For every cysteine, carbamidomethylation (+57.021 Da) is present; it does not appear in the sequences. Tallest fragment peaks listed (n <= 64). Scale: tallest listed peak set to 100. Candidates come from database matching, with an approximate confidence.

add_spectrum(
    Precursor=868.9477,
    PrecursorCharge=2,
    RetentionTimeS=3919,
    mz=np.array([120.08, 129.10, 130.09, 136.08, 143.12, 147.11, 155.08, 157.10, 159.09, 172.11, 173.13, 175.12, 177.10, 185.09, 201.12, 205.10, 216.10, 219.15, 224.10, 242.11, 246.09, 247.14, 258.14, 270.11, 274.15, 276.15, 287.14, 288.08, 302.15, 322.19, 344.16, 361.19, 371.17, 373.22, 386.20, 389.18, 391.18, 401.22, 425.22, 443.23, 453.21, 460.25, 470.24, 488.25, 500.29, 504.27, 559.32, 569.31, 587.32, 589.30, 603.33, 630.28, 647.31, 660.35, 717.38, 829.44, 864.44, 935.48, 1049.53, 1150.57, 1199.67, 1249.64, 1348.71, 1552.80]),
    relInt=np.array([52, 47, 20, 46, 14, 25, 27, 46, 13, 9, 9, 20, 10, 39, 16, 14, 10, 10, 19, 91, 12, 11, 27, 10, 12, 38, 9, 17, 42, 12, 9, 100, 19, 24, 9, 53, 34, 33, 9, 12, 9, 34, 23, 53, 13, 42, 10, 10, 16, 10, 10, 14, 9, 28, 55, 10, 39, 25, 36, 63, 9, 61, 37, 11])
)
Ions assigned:
  120.08 F immonium
  129.10 y1-H2O
  130.09 y1-NH3
  147.11 y1
  155.08 internal PG
  157.10 a2
  173.13 internal VT-CO
  177.10 internal GF-CO
  185.09 b2
  201.12 internal VT
  205.10 internal GF
  216.10 internal TN
  219.15 internal FV-CO
  224.10 b3-H2O
  242.11 b3
  247.14 internal FV
  258.14 y2-H2O
  276.15 y2
  287.14 internal TNA
  302.15 internal PGF
  361.19 a4
  371.17 b4-H2O
  386.20 internal VTNA
  389.18 b4
  391.18 y3
  401.22 internal PGFV
  460.25 a5
  470.24 b5-H2O
  488.25 b5
  504.27 y4
  559.32 a6
  569.31 b6-H2O
  587.32 b6
  603.33 y5
  660.35 y6
  717.38 y7
  864.44 y8
  935.48 y9
  1049.53 y10
  1150.57 y11
  1249.64 y12
  1348.71 y13
  1552.80 y15
Proposed sequence: SPGFVVTNAFGGVLDEK - almost certain, 99%
Molecular formula: C79H121N19O25
Calculated monoisotopic mass: 1735.8781 Da
Error: +1.6 ppm
Matched intensity: 82%
Source protein: NAD(P)-binding domain-containing protein (PHATRDRAFT_10747, B7FUD8)
Measured neutral mass: 1735.881 Da

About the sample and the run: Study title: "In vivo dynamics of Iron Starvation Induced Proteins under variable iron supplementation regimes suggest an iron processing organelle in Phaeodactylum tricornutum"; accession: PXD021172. Sampled organism(s): Phaeodactylum tricornutum. Experimental condition: material: cells. Peptides were produced with trypsin as the protease. What were the spectra measured on? Q Exactive Plus.